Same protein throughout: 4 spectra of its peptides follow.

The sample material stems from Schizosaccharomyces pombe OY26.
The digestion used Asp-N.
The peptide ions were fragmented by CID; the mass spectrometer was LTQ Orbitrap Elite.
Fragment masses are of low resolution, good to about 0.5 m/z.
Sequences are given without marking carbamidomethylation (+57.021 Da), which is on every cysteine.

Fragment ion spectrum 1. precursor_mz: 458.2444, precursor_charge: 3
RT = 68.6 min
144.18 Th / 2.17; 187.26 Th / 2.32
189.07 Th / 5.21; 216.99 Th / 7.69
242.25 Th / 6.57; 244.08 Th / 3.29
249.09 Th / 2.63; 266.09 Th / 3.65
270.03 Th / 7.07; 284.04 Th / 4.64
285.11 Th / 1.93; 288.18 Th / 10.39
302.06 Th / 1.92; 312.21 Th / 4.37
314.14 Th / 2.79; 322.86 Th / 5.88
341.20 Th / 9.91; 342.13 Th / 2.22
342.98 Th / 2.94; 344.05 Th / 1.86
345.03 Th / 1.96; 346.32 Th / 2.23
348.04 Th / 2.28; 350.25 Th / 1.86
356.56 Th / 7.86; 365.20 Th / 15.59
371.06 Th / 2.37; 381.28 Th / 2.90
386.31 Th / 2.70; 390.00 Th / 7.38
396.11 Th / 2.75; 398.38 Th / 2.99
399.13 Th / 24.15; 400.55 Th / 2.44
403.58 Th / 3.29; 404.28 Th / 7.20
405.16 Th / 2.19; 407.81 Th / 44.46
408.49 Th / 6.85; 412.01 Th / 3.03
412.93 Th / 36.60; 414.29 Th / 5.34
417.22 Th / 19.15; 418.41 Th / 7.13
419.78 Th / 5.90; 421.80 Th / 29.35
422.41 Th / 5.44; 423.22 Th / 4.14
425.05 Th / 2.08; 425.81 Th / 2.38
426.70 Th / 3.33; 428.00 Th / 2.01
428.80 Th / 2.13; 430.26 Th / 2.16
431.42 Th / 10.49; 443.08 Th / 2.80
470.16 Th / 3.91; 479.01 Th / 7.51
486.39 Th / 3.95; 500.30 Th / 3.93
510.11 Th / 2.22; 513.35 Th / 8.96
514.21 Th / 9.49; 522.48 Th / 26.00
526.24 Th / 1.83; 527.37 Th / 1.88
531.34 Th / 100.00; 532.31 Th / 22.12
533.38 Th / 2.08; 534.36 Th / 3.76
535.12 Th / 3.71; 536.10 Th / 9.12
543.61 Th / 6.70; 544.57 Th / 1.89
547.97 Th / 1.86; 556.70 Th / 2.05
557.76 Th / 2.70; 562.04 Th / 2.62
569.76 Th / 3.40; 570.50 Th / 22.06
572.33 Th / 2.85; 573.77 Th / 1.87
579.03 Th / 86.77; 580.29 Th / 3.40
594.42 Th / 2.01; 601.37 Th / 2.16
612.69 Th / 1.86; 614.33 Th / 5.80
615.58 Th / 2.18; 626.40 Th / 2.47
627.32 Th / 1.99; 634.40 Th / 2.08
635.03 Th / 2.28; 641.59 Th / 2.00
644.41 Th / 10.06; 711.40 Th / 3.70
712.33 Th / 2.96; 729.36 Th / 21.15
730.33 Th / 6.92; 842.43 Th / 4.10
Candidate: DTIRNELNELR
Assignment confidence: 0.99
Other contenders: none
Fragment matches:
288.18 y2 +LR
417.22 y3 +E
531.34 y4 +N
644.41 y5 +L
522.48 y8++ +RNE
579.03 y9++ +I
216.99 b2 +DT
729.36 b6
365.20 b6++
842.43 b7 +L
421.80 b7++
514.21 y4-NH3
412.93 b7-H2O++
189.07 a2
513.35 y8-H2O++ or y4-H2O
418.41 y3 isotope
532.31 y4 isotope
730.33 b6 isotope

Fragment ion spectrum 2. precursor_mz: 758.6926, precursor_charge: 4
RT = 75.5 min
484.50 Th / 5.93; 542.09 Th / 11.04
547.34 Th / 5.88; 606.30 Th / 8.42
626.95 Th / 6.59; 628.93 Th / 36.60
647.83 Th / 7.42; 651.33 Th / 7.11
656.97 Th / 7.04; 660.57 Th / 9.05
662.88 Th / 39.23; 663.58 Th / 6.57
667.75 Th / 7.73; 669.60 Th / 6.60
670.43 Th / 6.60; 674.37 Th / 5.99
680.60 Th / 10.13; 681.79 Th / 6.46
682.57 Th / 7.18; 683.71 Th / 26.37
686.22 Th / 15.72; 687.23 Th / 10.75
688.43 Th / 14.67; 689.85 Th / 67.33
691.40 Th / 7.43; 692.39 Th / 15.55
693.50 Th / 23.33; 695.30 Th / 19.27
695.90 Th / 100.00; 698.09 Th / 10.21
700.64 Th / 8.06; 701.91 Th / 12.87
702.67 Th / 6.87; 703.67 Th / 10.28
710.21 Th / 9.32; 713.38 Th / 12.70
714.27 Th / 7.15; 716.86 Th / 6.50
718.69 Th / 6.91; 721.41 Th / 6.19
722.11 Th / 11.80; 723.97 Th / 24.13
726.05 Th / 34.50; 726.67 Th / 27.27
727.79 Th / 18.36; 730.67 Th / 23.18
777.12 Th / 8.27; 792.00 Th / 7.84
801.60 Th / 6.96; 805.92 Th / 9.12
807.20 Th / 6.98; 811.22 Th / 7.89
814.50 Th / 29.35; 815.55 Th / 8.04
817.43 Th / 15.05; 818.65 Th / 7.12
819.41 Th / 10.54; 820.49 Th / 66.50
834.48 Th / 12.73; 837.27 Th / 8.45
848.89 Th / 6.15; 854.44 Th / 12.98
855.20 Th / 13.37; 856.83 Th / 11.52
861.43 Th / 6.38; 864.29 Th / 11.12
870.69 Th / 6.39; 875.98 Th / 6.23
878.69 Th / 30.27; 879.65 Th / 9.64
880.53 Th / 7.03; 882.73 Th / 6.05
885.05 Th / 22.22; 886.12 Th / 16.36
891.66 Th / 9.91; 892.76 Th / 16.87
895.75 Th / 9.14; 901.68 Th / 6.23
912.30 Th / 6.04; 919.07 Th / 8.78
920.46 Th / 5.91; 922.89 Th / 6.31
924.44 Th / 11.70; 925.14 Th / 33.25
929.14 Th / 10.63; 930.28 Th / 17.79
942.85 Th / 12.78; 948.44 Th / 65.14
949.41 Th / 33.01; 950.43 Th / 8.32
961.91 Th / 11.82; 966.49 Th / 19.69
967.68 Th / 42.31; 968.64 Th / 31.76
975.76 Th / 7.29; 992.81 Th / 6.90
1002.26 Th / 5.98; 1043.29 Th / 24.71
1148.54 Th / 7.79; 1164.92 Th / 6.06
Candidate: DELLKKKVKELTAMKKTVPFKSEVEL
Assignment confidence: 0.99
Other contenders: none
Fragment matches:
948.44 y8
1148.54 y10 +TV
854.44 y15++
975.76 y17++ +EL
542.09 b9++
814.50 b14++
878.69 b15++ +K
942.85 b16++ +K
628.93 b16+++
1164.92 b20++
967.68 b25+++
662.88 b11++ or b17+++
949.41 y8 isotope

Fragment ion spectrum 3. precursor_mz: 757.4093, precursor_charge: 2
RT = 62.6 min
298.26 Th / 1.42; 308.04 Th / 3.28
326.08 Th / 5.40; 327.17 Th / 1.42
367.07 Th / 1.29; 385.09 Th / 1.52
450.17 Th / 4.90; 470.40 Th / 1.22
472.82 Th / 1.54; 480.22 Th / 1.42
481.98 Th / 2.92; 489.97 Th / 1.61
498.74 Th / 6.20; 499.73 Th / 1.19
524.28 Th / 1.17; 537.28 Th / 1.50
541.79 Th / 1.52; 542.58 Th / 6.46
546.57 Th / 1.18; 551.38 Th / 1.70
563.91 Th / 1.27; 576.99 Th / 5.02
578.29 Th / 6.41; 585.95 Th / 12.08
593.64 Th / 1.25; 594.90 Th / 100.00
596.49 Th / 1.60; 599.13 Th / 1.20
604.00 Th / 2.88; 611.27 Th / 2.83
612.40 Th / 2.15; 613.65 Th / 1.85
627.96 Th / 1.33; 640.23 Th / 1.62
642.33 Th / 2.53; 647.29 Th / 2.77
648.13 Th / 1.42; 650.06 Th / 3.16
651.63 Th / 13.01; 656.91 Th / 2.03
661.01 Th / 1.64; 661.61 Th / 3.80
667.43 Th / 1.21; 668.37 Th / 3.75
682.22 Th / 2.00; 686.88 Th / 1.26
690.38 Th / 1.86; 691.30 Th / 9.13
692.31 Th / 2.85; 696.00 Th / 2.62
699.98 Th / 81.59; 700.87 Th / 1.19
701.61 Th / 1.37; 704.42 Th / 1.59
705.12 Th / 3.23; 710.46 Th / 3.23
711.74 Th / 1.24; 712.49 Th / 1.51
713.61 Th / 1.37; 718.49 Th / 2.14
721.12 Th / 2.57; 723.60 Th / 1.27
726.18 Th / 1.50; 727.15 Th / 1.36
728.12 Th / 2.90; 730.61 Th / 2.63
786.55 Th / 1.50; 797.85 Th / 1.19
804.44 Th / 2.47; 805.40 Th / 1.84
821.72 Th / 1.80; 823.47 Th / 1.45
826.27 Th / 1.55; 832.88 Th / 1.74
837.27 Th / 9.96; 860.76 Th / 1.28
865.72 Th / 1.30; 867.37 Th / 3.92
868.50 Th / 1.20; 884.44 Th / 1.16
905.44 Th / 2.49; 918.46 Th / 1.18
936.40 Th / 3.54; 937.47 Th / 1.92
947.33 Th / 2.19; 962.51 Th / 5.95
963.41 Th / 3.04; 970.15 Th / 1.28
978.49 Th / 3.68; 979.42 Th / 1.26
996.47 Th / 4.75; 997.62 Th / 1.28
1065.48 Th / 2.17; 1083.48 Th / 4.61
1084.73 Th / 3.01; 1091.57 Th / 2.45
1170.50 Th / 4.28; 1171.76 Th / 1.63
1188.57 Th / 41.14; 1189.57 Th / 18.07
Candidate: DPIPEGTIIKKESS
Assignment confidence: 0.99
Other contenders: none
Fragment matches:
450.17 y4
578.29 y5 +K
691.30 y6 +I
804.44 y7 +I
905.44 y8 +T
962.51 y9 +G
1091.57 y10 +E
1188.57 y11 +P
594.90 y11++
651.63 y12++ +I
699.98 y13++ +P
326.08 b3 +DPI
936.40 b9
1170.50 y11-H2O
585.95 y11-H2O++
308.04 b3-H2O
937.47 b9 isotope
963.41 y9 isotope
1189.57 y11 isotope

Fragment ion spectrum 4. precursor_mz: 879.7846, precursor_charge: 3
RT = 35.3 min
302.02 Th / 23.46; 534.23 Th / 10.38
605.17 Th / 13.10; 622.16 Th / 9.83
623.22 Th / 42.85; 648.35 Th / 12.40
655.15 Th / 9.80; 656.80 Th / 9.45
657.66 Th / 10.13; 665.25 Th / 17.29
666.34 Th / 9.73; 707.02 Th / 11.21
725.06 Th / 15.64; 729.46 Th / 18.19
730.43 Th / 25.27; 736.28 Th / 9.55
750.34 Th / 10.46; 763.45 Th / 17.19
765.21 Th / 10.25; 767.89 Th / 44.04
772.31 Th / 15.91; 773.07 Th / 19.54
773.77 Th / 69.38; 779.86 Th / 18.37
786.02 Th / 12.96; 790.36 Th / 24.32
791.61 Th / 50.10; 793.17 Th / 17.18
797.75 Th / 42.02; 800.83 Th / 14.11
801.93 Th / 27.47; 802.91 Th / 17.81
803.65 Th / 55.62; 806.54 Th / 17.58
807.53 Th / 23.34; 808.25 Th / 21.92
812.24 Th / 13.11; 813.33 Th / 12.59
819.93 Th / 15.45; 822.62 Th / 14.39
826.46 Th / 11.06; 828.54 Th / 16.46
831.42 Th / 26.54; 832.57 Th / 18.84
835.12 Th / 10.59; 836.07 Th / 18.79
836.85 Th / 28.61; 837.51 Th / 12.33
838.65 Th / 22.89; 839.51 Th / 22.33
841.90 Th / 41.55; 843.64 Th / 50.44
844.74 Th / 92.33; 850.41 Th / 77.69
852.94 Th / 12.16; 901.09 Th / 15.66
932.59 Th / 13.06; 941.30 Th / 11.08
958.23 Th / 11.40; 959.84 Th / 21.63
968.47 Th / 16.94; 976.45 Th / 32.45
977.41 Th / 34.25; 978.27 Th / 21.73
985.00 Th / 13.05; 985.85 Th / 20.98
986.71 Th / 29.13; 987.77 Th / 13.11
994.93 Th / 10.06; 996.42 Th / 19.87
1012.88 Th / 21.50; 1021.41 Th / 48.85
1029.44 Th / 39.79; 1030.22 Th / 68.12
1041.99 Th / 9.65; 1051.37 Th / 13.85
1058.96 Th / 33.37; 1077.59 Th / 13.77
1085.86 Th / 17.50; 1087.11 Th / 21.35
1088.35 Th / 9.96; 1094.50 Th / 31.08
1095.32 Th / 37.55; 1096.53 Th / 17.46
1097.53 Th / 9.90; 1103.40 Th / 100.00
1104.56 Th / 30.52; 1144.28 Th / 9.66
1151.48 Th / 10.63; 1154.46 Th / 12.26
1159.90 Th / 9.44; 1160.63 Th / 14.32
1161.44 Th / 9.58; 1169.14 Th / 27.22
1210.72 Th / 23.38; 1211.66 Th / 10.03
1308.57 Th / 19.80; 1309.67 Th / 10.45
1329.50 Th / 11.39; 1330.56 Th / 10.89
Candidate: DDAMFSGLKKSKPKKSNKSNNNQA
Assignment confidence: 0.99
Other contenders: none
Fragment matches:
976.45 y9
729.46 y13++
773.07 y14++ +S
901.09 y16++ +KK
1029.44 y19++ +SGL
1103.40 y20++ +F
302.02 b3 +DDA
1308.57 b12
655.15 b12++
767.89 b14++ +PK
831.42 b15++ +K
1210.72 b22++
850.41 b23+++ +Q
1309.67 b12 isotope

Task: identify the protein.
Uncharacterized protein C458.02c (SPAC458.02c, Q9P3W6).

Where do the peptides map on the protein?
DELLKKKVKELTAMKKTVPFKSEVEL (84-109), DTIRNELNELR (158-168), DPIPEGTIIKKESS (329-342), DDAMFSGLKKSKPKKSNKSNNNQA (343-366).

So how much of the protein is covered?
Sequence coverage: 75/468 residues, 16%.